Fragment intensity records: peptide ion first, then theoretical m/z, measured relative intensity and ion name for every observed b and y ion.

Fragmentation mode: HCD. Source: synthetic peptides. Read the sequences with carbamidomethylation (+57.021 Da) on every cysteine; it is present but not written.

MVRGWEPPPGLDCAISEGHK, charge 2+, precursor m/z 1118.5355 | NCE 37
m/z 147.113 I 5 = y1
m/z 284.172 I 19 = y2
m/z 341.193 I 19 = y3
m/z 387.217 I 9 = b3
m/z 557.268 I 22 = y5
m/z 630.318 I 11 = b5
m/z 759.361 I 100 = b6
m/z 856.413 I 18 = b7
m/z 901.420 I 13 = y8
m/z 953.466 I 7 = b8
m/z 1016.447 I 5 = y9
m/z 1283.605 I 10 = y12
m/z 1335.651 I 18 = b12
m/z 1380.658 I 8 = y13
m/z 1477.710 I 11 = y14
m/z 1952.899 I 9 = b18

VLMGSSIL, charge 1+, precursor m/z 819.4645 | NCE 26
m/z 213.160 I 38 = b2
m/z 245.186 I 9 = y2
m/z 332.218 I 5 = y3
m/z 344.200 I 14 = b3
m/z 401.222 I 31 = b4
m/z 419.250 I 7 = y4
m/z 476.271 I 15 = y5
m/z 488.254 I 41 = b5
m/z 575.286 I 84 = b6
m/z 607.312 I 100 = y6
m/z 688.370 I 79 = b7
m/z 720.396 I 9 = y7

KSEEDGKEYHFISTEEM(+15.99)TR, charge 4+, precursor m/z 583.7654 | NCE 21
m/z 212.105 I 9 = y3^2
m/z 341.147 I 4 = y5^2
m/z 391.671 I 12 = y6^2
m/z 401.847 I 6 = b10^3
m/z 423.202 I 13 = y3
m/z 435.187 I 8 = y7^2
m/z 450.870 I 32 = b11^3
m/z 452.206 I 6 = b8^2
m/z 488.565 I 66 = b12^3
m/z 491.729 I 8 = y8^2
m/z 517.576 I 17 = b13^3
m/z 533.738 I 4 = b9^2
m/z 551.258 I 7 = b14^3
m/z 552.245 I 34 = y4
m/z 565.263 I 9 = y9^2
m/z 581.938 I 100 = y14^3
m/z 589.246 I 41 = b5
m/z 594.272 I 24 = b15^3
m/z 602.267 I 32 = b10^2
m/z 637.286 I 7 = b16^3
m/z 675.802 I 30 = b11^2
m/z 681.287 I 19 = y5
m/z 706.309 I 5 = y17^3
m/z 715.324 I 5 = y11^2
m/z 732.344 I 10 = b12^2
m/z 735.320 I 31 = y18^3
m/z 775.860 I 11 = b13^2
m/z 779.846 I 6 = y12^2
m/z 782.335 I 18 = y6
m/z 826.384 I 6 = b14^2
m/z 869.367 I 61 = y7
m/z 890.905 I 8 = b15^2
m/z 982.451 I 11 = y8

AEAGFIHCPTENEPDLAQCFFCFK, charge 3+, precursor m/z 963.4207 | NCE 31
m/z 147.113 I 28 = y1
m/z 201.087 I 90 = b2
m/z 272.124 I 14 = b3
m/z 294.181 I 59 = y2
m/z 329.146 I 16 = b4
m/z 454.212 I 100 = y3
m/z 476.214 I 19 = b5
m/z 589.298 I 13 = b6
m/z 601.280 I 74 = y4
m/z 664.290 I 18 = b12^2
m/z 716.823 I 45 = y11^2
m/z 726.357 I 23 = b7
m/z 728.812 I 36 = b13^2
m/z 748.349 I 59 = y5
m/z 886.388 I 81 = b8
m/z 908.379 I 84 = y6
m/z 1036.438 I 72 = y7
m/z 1084.488 I 28 = b10
m/z 1107.475 I 83 = y8
m/z 1213.531 I 39 = b11
m/z 1220.559 I 41 = y9
m/z 1327.574 I 23 = b12
m/z 1335.586 I 17 = y10
m/z 1432.639 I 98 = y11
m/z 1456.616 I 71 = b13

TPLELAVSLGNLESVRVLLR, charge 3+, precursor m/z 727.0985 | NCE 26
m/z 175.119 I 8 = y1
m/z 199.108 I 10 = b2
m/z 312.192 I 16 = b3
m/z 421.782 I 2 = y7^2
m/z 441.234 I 32 = b4
m/z 554.318 I 23 = b5
m/z 599.867 I 5 = y10^2
m/z 625.356 I 23 = b6
m/z 628.378 I 34 = y11^2
m/z 684.920 I 25 = y12^2
m/z 724.424 I 14 = b7
m/z 728.436 I 87 = y13^2
m/z 777.970 I 71 = y14^2
m/z 811.456 I 5 = b8
m/z 813.489 I 100 = y15^2
m/z 870.031 I 75 = y16^2
m/z 934.552 I 56 = y17^2
m/z 991.094 I 31 = y18^2
m/z 1039.620 I 3 = y19^2

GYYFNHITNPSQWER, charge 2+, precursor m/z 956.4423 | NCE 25
m/z 175.119 I 14 = y1
m/z 304.162 I 3 = y2
m/z 384.155 I 18 = b3
m/z 490.241 I 10 = y3
m/z 531.224 I 3 = b4
m/z 618.299 I 3 = y4
m/z 634.313 I 18 = y10^2
m/z 645.267 I 3 = b5
m/z 691.334 I 25 = y11^2
m/z 764.868 I 26 = y12^2
m/z 782.326 I 41 = b6
m/z 802.384 I 67 = y6
m/z 846.400 I 42 = y13^2
m/z 895.410 I 54 = b7
m/z 916.427 I 32 = y7
m/z 927.932 I 3 = y14^2
m/z 996.457 I 19 = b8
m/z 1017.475 I 100 = y8
m/z 1110.500 I 35 = b9
m/z 1130.559 I 58 = y9
m/z 1267.618 I 27 = y10
m/z 1381.661 I 24 = y11
m/z 1422.644 I 7 = b12
m/z 1528.729 I 4 = y12
m/z 1608.723 I 4 = b13
m/z 1737.766 I 8 = b14

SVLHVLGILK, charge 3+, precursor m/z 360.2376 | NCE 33
m/z 147.113 I 100 = y1
m/z 187.108 I 28 = b2
m/z 219.129 I 2 = b4^2
m/z 260.197 I 97 = y2
m/z 300.192 I 3 = b3
m/z 373.281 I 9 = y3
m/z 390.261 I 99 = y7^2
m/z 410.258 I 2 = b8^2
m/z 430.302 I 51 = y4
m/z 437.251 I 31 = b4
m/z 446.803 I 12 = y8^2
m/z 536.319 I 9 = b5
m/z 543.386 I 61 = y5
m/z 642.455 I 78 = y6
m/z 649.403 I 1 = b6
m/z 706.425 I 6 = b7
m/z 779.514 I 15 = y7

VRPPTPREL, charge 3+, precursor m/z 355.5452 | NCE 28
m/z 132.102 I 1 = y1
m/z 225.645 I 3 = b4^2
m/z 256.177 I 17 = b2
m/z 257.653 I 8 = y4^2
m/z 276.169 I 2 = b5^2
m/z 353.230 I 48 = b3
m/z 402.746 I 1 = b7^2
m/z 405.229 I 1 = y7^2
m/z 417.246 I 5 = y3
m/z 467.267 I 2 = b8^2
m/z 483.280 I 6 = y8^2
m/z 514.298 I 100 = y4
m/z 551.330 I 3 = b5
m/z 615.346 I 3 = y5
m/z 712.399 I 1 = y6

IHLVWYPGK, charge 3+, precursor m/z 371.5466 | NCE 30
m/z 147.113 I 22 = y1
m/z 151.097 I 24 = y3^2
m/z 204.134 I 59 = y2
m/z 251.150 I 60 = b2
m/z 301.187 I 100 = y3
m/z 325.195 I 1 = b5^2
m/z 364.234 I 69 = b3
m/z 463.303 I 28 = b4
m/z 464.250 I 10 = y4
m/z 649.382 I 11 = b5
m/z 812.445 I 1 = b6

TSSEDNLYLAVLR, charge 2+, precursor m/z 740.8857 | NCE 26
m/z 175.119 I 8 = y1
m/z 189.087 I 19 = b2
m/z 276.119 I 3 = b3
m/z 288.203 I 23 = y2
m/z 387.271 I 22 = y3
m/z 405.162 I 4 = b4
m/z 458.309 I 38 = y4
m/z 520.189 I 9 = b5
m/z 571.393 I 46 = y5
m/z 603.330 I 1 = y10^2
m/z 634.231 I 3 = b6
m/z 646.846 I 6 = y11^2
m/z 690.362 I 2 = y12^2
m/z 734.456 I 100 = y6
m/z 747.316 I 11 = b7
m/z 847.540 I 29 = y7
m/z 910.379 I 3 = b8
m/z 961.583 I 27 = y8
m/z 1023.463 I 2 = b9
m/z 1076.610 I 36 = y9
m/z 1094.500 I 3 = b10
m/z 1193.568 I 1 = b11
m/z 1205.652 I 15 = y10
m/z 1292.684 I 24 = y11
m/z 1379.717 I 1 = y12

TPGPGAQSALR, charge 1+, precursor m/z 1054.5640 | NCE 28
m/z 175.119 I 23 = y1
m/z 359.240 I 5 = y3
m/z 446.272 I 6 = y4
m/z 481.241 I 4 = b6
m/z 609.299 I 8 = b7
m/z 767.368 I 13 = b9
m/z 799.442 I 12 = y8
m/z 856.464 I 100 = y9
m/z 880.452 I 29 = b10
m/z 953.516 I 18 = y10

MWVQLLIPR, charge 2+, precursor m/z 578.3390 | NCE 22
m/z 175.119 I 3 = y1
m/z 272.172 I 80 = y2
m/z 318.127 I 97 = b2
m/z 370.245 I 1 = y6^2
m/z 385.256 I 59 = y3
m/z 417.195 I 32 = b3
m/z 419.779 I 11 = y7^2
m/z 498.340 I 42 = y4
m/z 512.819 I 14 = y8^2
m/z 545.254 I 12 = b4
m/z 611.424 I 35 = y5
m/z 658.338 I 23 = b5
m/z 739.482 I 68 = y6
m/z 771.422 I 37 = b6
m/z 838.551 I 100 = y7
m/z 884.506 I 25 = b7
m/z 981.559 I 1 = b8
m/z 1024.630 I 11 = y8

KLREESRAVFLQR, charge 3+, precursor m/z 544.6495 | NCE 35
m/z 175.119 I 84 = y1
m/z 242.186 I 5 = b2
m/z 303.178 I 8 = y2
m/z 416.262 I 9 = y3
m/z 450.257 I 13 = b7^2
m/z 488.788 I 100 = y8^2
m/z 535.309 I 10 = b9^2
m/z 553.309 I 14 = y9^2
m/z 563.330 I 27 = y4
m/z 608.844 I 35 = b10^2
m/z 617.831 I 9 = y10^2
m/z 656.373 I 36 = b5
m/z 662.398 I 12 = y5
m/z 665.385 I 26 = b11^2
m/z 729.415 I 26 = b12^2
m/z 733.436 I 19 = y6

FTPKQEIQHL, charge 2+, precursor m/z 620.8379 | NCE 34
m/z 132.102 I 1 = y1
m/z 249.123 I 22 = b2
m/z 269.161 I 77 = y2
m/z 397.219 I 11 = y3
m/z 448.253 I 26 = y7^2
m/z 474.271 I 3 = b4
m/z 496.780 I 100 = y8^2
m/z 510.303 I 12 = y4
m/z 547.304 I 12 = y9^2
m/z 555.291 I 6 = b9^2
m/z 639.346 I 18 = y5
m/z 731.372 I 5 = b6
m/z 767.405 I 32 = y6
m/z 844.456 I 5 = b7
m/z 895.500 I 20 = y7
m/z 972.515 I 6 = b8
m/z 992.552 I 50 = y8
m/z 1093.600 I 1 = y9